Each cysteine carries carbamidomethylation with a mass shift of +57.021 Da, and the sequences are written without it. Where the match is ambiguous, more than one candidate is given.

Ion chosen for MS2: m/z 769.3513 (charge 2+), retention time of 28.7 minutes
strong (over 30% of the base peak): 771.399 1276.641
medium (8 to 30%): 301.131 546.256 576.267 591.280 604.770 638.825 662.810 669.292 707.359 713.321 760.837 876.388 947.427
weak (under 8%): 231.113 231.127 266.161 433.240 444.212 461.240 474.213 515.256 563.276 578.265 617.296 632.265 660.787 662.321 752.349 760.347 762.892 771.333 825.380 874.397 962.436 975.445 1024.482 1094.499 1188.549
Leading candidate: HYYVTYYDTQGK
Confidence: strong, 90%
Theoretical neutral mass: 1536.6885 Da
Intensity explained: 11%
Fragment annotation: b2 301.131 | y4 433.240 | p-H2O(2+) 760.347 | p-NH3(2+) 760.837 | y7 874.397 | y8 975.445

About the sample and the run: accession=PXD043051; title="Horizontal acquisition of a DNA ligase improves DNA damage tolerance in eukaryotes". Sample organism: Adineta vaga. Experimental condition: material: whole animal soluble protein extract. Proteins were subjected to digestion with trypsin. MS used: timsTOF Pro.